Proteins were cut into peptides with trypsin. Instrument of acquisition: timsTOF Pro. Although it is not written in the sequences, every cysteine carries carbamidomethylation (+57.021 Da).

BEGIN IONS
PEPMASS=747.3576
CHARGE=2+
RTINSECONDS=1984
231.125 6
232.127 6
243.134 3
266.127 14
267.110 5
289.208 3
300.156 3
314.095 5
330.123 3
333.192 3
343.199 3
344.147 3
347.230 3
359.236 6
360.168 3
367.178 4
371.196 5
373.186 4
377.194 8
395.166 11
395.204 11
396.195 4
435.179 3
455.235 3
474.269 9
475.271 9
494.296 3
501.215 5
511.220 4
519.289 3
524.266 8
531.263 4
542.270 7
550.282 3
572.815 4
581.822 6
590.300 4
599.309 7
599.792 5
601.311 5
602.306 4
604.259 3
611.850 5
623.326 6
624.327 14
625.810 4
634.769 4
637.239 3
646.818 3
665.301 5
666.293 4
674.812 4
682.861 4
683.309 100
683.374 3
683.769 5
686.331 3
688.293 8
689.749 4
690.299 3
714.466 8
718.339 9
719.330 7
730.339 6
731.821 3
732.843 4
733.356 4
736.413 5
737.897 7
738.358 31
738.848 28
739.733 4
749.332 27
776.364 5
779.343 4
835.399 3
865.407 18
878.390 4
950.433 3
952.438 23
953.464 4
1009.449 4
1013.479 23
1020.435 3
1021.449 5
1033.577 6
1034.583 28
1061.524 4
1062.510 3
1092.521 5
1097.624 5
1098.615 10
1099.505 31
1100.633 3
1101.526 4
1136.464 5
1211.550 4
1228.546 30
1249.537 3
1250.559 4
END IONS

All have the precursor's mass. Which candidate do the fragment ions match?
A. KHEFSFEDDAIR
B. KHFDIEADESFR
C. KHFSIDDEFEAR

A, peptide KHEFSFEDDAIR.

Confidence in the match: secure
Fragment annotation: 267.11 = internal-HE, 300.16 = internal-DAI, 359.24 = y3+, 377.19 = b3-H2O+, 395.20 = b3+, 474.27 = y4+, 511.22 = internal-EFSF, 524.27 = b4-H2O+, 542.27 = b4+, 683.31 = y11++, 718.34 = y6+, 738.36 = prec-H2O++, 738.85 = prec-NH3++, 776.36 = b6+, 865.41 = y7+, 952.44 = y8+, 1020.44 = b8+, 1099.51 = y9+, 1228.55 = y10+